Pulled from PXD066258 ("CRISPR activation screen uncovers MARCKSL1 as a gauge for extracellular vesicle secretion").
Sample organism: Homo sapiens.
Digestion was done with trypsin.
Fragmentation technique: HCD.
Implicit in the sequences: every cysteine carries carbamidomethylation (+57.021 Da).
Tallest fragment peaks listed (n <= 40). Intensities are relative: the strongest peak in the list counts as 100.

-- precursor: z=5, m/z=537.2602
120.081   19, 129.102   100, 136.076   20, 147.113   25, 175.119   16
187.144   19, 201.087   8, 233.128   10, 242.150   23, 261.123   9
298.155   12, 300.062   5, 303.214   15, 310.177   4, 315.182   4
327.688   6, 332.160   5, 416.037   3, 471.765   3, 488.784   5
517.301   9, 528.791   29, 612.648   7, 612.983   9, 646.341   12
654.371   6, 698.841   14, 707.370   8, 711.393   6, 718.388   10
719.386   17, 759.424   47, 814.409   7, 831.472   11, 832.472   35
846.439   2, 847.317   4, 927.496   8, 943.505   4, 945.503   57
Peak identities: 175.119 [y1 +R]; 303.214 [y2 +K]; 654.371 [y5 +HVD]; 327.688 [y5^2+]; 846.439 [y14^2+]; 612.648 [y16^3+ +GS]; 201.087 [b2 +AE]; 136.076 [imm. Y]; 612.983 [y16^3+ isotope]
Best hit: AEPYAADEGSGEGHKWLMVHVDKR
Estimated confidence: high, 90%
Next best: none
Molecular formula: C117H176N34O37S; Explained intensity: 15%; Cleavages seen: 6 of 23; Source protein: Ubiquitin carboxyl-terminal hydrolase 47 (USP47, Q96K76); Protein positions: 1036-1059; Observed mass: 2681.265 Da; Residues the ladder does not order: A1-E2, P3-E8, G9-S10, G11-V19, H20-D22